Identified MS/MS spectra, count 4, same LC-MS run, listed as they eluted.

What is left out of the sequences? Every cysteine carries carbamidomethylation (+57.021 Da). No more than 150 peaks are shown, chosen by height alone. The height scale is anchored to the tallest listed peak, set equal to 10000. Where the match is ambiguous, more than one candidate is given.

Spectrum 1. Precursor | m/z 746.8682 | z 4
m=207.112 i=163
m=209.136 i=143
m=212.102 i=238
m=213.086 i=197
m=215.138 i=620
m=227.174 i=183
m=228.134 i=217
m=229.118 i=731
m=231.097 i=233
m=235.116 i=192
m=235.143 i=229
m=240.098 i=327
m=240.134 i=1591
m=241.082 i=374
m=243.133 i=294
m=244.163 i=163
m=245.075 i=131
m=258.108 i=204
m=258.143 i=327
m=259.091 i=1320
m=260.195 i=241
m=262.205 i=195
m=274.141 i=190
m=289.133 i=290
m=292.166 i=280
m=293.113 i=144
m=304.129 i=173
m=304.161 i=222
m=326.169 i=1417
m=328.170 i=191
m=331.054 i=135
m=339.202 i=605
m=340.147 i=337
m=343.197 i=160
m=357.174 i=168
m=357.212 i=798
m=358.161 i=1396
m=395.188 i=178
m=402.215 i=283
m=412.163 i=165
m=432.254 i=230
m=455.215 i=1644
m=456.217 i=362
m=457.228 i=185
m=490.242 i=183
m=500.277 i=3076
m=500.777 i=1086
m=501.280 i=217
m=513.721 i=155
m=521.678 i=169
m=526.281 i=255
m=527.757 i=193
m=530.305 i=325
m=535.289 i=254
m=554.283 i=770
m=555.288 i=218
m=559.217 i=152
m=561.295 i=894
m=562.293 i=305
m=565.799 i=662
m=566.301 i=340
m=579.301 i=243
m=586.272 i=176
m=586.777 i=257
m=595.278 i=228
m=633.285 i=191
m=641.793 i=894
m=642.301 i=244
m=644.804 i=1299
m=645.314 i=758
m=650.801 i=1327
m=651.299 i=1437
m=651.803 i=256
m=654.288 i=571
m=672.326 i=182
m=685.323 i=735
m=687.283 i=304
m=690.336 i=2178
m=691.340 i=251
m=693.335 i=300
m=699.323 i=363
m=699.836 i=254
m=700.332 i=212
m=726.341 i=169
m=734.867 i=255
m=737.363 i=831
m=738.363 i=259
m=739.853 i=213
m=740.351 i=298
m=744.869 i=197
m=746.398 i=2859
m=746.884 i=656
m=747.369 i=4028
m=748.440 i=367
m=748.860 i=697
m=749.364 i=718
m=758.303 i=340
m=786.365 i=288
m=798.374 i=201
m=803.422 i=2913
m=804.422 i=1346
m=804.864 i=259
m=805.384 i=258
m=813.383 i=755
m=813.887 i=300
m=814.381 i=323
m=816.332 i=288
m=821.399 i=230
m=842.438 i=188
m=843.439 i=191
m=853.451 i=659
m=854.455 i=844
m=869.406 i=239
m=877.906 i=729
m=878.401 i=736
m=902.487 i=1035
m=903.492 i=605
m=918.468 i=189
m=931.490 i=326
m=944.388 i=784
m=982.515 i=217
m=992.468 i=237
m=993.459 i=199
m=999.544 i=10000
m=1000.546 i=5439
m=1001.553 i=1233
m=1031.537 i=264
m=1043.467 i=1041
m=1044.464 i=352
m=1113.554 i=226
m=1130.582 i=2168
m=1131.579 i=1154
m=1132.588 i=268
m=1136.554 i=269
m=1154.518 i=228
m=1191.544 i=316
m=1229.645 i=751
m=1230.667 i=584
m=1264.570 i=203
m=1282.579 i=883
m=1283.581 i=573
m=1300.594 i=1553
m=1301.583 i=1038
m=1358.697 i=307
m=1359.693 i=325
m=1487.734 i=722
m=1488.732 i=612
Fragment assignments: 215.138 internal-LE-CO, 229.118 internal-VE, 231.097 internal-EE-CO, 240.098 internal-EQ-H2O, 240.134 b2-H2O, 241.082 internal-EE-H2O, 243.133 internal-LE, 258.108 internal-EQ, 258.143 b2, 259.091 internal-EE, 293.113 internal-YE, 304.161 y2, 326.169 internal-PVE, 328.170 internal-VMP, 339.202 b3-H2O, 340.147 internal-VEE-H2O, 357.212 b3, 358.161 internal-VEE, 402.215 y6^2, 432.254 y3, 455.215 internal-PVEE, 456.217 internal-PVEE 13C, 457.228 internal-VEEV, 500.277 y8^2, 500.777 y8^2 13C, 501.280 y8^2 13C2, 554.283 internal-PVEEV, 555.288 internal-PVEEV 13C, 559.217 internal-HYEE, 561.295 y4, 562.293 y4 13C, 565.799 y9^2, 566.301 y9^2 13C, 586.777 b9^2, 641.793 b10-H2O^2, 642.301 b10-H2O^2 13C, 650.801 b10^2, 651.299 b10^2 13C, 651.803 b10^2 13C2, 672.326 y5-H2O, 685.323 internal-PVEEVM, 690.336 y5, 691.340 y5 13C, 699.323 b11^2, 739.853 b12-H2O^2, 740.351 b12-NH3^2, 748.860 b12^2, 749.364 b12^2 13C, 803.422 y6, 804.422 y6 13C, 804.864 b13-NH3^2, 813.383 b13^2, 813.887 b13^2 13C, 842.438 y14^2, 877.906 b14^2, 878.401 b14^2 13C, 902.487 y7, 903.492 y7 13C, 982.515 y8-NH3, 999.544 y8, 1000.546 y8 13C, 1001.553 y8 13C2, 1113.554 y9-NH3, 1130.582 y9, 1131.579 y9 13C, 1132.588 y9 13C2, 1154.518 b9-H2O, 1229.645 y10, 1282.579 b10-H2O, 1283.581 b10-H2O 13C, 1300.594 b10, 1358.697 y11, 1359.693 y11 13C, 1487.734 y12, 1488.732 y12 13C
ID: EKVWAHYEEQPVEEVMPVLEEKER as its M+1 isotope
Certainty: 0.90
Calculated monoisotopic mass: 2982.4433 Da
Observed mass: 2983.444 Da (M+1 peak)

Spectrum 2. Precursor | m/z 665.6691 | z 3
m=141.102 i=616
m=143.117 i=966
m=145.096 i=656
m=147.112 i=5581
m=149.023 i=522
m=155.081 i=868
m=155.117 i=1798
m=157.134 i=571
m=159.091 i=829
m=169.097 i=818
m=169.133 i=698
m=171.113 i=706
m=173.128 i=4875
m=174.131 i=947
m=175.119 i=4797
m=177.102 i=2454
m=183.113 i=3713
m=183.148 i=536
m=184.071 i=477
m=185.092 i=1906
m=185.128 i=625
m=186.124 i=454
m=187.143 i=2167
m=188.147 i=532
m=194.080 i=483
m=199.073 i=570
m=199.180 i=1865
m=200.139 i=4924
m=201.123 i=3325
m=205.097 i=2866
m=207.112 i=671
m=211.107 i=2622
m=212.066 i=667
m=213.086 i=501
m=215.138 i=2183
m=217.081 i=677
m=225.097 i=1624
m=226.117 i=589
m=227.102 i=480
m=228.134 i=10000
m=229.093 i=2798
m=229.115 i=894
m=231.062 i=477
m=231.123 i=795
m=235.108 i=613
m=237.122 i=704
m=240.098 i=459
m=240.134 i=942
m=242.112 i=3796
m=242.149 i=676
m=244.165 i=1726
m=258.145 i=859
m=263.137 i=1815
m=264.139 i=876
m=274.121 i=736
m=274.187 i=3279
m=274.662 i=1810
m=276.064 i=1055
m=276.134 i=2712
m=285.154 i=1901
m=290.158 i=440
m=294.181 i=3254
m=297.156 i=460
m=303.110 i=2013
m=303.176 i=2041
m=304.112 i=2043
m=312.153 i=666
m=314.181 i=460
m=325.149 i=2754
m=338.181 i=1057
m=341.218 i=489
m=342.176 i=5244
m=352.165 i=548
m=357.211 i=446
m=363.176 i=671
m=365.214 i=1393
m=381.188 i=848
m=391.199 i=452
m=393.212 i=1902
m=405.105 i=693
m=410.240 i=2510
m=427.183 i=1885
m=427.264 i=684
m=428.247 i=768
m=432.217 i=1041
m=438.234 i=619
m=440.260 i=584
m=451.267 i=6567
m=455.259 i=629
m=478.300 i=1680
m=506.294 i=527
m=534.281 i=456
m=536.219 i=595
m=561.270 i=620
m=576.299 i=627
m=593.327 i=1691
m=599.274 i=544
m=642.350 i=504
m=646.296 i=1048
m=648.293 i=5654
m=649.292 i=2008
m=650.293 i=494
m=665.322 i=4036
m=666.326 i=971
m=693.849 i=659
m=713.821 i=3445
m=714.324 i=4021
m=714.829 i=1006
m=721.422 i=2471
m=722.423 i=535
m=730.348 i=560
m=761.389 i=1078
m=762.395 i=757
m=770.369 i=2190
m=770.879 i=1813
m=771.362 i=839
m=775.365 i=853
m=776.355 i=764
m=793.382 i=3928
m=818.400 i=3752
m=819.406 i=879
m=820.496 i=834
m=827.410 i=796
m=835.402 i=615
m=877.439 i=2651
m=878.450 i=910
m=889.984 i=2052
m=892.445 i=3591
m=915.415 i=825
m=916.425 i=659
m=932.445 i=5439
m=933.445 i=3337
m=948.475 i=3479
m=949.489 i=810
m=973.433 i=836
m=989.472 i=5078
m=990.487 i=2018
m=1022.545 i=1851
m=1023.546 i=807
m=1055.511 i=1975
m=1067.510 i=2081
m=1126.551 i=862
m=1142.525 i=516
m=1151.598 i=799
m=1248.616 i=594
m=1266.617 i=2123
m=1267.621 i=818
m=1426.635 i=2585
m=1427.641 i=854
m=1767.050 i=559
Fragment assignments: 147.112 y1, 183.113 y3^2, 200.139 a2, 211.107 b2-NH3, 228.134 b2, 294.181 y2, 314.181 a3, 325.149 b3-NH3, 341.218 internal-NLI, 342.176 b3, 357.211 internal-KDL, 365.214 y3, 405.105 internal-CDE, 427.264 a4, 428.247 internal-KDLA, 438.234 b4-NH3, 455.259 b4, 478.300 y4, 576.299 y10^2, 593.327 y5, 713.821 y12^2, 714.324 y12^2 13C, 714.829 y12^2 13C2, 721.422 y6, 722.423 y6 13C, 770.369 y13^2, 818.400 y14-NH3^2, 820.496 y7, 932.445 y16-NH3^2, 1022.545 y9, 1023.546 y9 13C, 1151.598 y10, 1248.616 y11-H2O, 1266.617 y11, 1267.621 y11 13C, 1426.635 y12, 1427.641 y12 13C
ID: LNNLICDESDVKDLAFK as its M+1 isotope
Certainty: 0.90
Calculated monoisotopic mass: 1992.9826 Da
Observed mass: 1993.985 Da (M+1 peak)

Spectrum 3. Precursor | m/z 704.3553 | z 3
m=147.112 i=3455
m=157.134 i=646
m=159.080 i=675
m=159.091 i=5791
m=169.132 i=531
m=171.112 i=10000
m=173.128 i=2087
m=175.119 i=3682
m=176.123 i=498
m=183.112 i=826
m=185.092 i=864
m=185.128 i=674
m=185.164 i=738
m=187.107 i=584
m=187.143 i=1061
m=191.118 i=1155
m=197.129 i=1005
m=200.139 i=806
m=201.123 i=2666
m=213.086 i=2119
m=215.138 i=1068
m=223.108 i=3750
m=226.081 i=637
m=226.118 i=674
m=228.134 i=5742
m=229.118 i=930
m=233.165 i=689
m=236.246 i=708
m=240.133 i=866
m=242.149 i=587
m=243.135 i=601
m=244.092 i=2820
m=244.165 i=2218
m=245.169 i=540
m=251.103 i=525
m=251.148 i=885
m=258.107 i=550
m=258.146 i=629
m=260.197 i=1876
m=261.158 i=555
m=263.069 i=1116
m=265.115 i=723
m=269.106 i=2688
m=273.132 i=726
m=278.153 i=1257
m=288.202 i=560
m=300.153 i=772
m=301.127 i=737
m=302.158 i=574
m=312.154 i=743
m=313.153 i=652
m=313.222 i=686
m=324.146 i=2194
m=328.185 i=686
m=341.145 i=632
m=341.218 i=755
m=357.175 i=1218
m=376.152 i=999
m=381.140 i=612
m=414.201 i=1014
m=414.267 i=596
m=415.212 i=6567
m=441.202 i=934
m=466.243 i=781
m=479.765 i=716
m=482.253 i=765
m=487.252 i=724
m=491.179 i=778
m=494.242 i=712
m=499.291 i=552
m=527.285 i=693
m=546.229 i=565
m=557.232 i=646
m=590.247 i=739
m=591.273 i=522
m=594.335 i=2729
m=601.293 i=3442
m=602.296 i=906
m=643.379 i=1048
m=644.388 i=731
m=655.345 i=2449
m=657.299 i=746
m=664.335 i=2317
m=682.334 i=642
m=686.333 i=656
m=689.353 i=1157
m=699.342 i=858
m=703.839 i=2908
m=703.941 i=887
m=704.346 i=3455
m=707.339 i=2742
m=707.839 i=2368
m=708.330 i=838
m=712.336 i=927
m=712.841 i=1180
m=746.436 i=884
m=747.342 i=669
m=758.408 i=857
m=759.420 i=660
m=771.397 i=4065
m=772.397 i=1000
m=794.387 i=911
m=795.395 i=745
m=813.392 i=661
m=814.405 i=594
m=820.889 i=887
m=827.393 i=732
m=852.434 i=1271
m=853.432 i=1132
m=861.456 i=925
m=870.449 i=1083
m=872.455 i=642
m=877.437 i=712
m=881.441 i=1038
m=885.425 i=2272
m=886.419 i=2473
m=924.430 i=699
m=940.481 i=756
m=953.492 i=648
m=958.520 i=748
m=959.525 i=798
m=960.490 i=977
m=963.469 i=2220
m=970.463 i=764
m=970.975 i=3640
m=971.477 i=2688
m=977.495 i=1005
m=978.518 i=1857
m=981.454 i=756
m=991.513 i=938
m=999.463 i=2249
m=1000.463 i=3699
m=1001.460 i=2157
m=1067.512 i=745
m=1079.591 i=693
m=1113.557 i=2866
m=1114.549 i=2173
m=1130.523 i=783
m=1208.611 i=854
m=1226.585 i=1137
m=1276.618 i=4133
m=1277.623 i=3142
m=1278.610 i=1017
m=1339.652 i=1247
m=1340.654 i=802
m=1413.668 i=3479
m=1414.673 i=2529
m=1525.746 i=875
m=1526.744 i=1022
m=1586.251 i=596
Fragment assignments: 147.112 y1, 159.091 W immonium, 171.112 b2, 200.139 a3, 215.138 internal-IE-CO, 226.081 internal-EN-H2O, 228.134 b3, 243.135 internal-IE, 244.092 internal-EN, 251.148 internal-IH, 269.106 internal-HM, 273.132 internal-HY-CO, 278.153 y2, 300.153 internal-GIE, 301.127 internal-HY, 313.222 a4, 324.146 internal-WH, 341.218 b4, 357.175 internal-IEN, 415.212 y3, 601.293 y4, 602.296 y4 13C, 707.339 y11^2, 707.839 y11^2 13C, 771.397 y6, 772.397 y6 13C, 820.889 y13^2, 885.425 y14^2, 886.419 y7, 970.463 y16^2, 1000.463 y8, 1001.460 y8 13C, 1113.557 y9, 1276.618 y10, 1277.623 y10 13C, 1339.652 b12, 1340.654 b12 13C, 1413.668 y11, 1414.673 y11 13C, 1526.744 y12
ID: GIGIENIHYLNDGLWHMK as its M+1 isotope
Certainty: 0.90
Calculated monoisotopic mass: 2109.0466 Da
Observed mass: 2110.044 Da (M+1 peak)

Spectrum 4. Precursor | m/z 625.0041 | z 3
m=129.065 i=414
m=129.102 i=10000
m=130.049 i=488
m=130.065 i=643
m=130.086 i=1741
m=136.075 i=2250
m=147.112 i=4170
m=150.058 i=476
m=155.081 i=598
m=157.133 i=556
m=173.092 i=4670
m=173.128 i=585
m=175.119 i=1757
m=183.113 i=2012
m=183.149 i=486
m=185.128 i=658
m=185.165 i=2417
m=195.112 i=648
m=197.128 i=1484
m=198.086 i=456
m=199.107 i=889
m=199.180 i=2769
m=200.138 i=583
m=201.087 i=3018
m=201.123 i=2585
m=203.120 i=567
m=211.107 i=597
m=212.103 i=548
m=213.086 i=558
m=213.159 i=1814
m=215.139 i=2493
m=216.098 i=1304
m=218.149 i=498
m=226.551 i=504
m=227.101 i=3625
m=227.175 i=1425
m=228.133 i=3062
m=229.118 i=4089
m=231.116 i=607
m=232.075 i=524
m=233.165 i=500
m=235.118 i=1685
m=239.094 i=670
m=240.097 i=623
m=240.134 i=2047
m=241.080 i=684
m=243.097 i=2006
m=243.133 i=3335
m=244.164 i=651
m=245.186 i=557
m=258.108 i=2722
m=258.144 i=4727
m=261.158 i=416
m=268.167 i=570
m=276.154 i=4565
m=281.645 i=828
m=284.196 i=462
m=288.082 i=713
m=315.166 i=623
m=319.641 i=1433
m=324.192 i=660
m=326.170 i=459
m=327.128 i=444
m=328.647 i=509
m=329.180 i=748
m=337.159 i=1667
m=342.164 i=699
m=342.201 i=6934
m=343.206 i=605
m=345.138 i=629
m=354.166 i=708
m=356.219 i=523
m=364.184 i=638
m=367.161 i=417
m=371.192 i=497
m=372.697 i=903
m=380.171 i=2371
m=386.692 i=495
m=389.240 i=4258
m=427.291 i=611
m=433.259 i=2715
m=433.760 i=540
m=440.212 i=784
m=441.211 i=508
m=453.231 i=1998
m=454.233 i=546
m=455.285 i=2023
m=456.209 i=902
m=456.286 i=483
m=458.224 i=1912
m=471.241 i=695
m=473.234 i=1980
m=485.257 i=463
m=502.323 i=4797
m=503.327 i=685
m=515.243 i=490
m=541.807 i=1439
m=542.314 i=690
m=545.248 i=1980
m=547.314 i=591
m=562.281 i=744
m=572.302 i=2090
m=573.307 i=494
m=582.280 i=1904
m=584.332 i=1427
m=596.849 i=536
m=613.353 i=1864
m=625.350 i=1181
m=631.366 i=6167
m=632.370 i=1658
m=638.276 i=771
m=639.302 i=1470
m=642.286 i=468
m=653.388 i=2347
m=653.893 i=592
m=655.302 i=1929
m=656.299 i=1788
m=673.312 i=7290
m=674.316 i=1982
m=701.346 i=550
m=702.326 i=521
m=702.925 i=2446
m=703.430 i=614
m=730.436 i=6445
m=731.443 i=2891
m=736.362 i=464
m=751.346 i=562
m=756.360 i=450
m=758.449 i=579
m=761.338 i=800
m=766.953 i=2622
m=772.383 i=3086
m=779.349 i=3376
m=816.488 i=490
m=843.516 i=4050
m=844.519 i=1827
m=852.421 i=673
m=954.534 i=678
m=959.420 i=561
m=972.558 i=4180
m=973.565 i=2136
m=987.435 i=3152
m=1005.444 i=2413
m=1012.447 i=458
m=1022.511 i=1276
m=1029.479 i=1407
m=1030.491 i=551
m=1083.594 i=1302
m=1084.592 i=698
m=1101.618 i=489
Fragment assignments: 129.102 y1-H2O, 130.086 y1-NH3, 147.112 y1, 173.092 a2, 201.087 b2, 258.144 y2-H2O, 276.154 y2, 315.166 internal-SQV, 324.192 internal-ELV-H2O, 327.128 internal-ESQ-H2O, 328.647 b6-NH3^2, 329.180 b3, 337.159 b6^2, 342.201 internal-ELV, 343.206 internal-ELV 13C, 345.138 internal-ESQ, 356.219 internal-ELI, 371.192 internal-QEL, 386.692 b7^2, 389.240 y3, 440.212 b4-H2O, 455.285 internal-LVEL, 456.286 internal-LVEL 13C, 458.224 b4, 471.241 internal-ELVE, 473.234 internal-KESQ, 485.257 internal-ELIE, 502.323 y4, 503.327 y4 13C, 515.243 b9^2, 541.807 y9-H2O^2, 542.314 y9-H2O^2 13C, 545.248 b5, 613.353 y5-H2O, 631.366 y5, 632.370 y5 13C, 655.302 b6-H2O, 673.312 b6, 674.316 b6 13C, 730.436 y6, 731.443 y6 13C, 772.383 b7, 843.516 y7, 844.519 y7 13C, 972.558 y8, 973.565 y8 13C, 1012.447 b9-NH3, 1029.479 b9, 1030.491 b9 13C, 1083.594 y9-NH3, 1084.592 y9-NH3 13C
ID: AEKESQVQELVELIEK as its M+1 isotope
Certainty: 0.90
Calculated monoisotopic mass: 1870.9888 Da
Observed mass: 1871.990 Da (M+1 peak)

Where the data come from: The sample is from Homo sapiens. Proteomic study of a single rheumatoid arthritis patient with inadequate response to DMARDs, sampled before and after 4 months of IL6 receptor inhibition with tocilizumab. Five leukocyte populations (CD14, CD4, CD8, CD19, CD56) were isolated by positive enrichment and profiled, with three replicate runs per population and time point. Experimental condition: clinical group: rheumatoid arthritis; material: CD4+ T cells; treatment: tocilizumab; time: 4 months; method: LC-MS/MS Q Exactive. Proteins were subjected to digestion with trypsin. Fragmentation used: HCD.